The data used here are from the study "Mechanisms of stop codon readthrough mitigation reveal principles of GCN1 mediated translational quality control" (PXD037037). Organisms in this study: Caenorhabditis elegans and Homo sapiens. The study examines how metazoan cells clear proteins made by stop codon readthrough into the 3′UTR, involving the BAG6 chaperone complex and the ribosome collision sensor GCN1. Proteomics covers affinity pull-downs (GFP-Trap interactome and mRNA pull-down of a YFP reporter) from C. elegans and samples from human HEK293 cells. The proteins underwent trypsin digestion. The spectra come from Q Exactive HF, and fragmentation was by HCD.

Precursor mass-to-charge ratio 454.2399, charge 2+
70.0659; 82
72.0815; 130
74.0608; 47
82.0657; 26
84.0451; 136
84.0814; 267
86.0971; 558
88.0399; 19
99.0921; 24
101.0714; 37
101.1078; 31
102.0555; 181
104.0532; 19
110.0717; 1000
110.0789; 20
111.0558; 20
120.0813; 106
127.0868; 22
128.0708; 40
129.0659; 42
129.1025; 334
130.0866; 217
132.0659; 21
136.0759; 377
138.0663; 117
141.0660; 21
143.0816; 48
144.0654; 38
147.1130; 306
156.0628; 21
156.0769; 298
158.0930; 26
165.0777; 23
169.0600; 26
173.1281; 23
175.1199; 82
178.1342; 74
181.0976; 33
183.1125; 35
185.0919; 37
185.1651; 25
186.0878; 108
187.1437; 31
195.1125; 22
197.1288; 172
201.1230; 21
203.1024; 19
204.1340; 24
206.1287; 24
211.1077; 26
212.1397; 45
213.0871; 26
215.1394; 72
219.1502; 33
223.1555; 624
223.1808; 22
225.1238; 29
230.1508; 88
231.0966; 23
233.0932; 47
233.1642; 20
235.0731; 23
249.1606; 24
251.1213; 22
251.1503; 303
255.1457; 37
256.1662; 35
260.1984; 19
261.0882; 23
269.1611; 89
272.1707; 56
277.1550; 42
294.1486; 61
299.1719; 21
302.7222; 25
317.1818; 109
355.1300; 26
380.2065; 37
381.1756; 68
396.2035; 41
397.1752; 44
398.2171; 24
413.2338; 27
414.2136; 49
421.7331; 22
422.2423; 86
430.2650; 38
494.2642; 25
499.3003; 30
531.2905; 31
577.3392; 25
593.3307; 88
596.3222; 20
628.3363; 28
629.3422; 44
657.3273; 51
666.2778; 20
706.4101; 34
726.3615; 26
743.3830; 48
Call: unidentified
Observed mass: 906.465 Da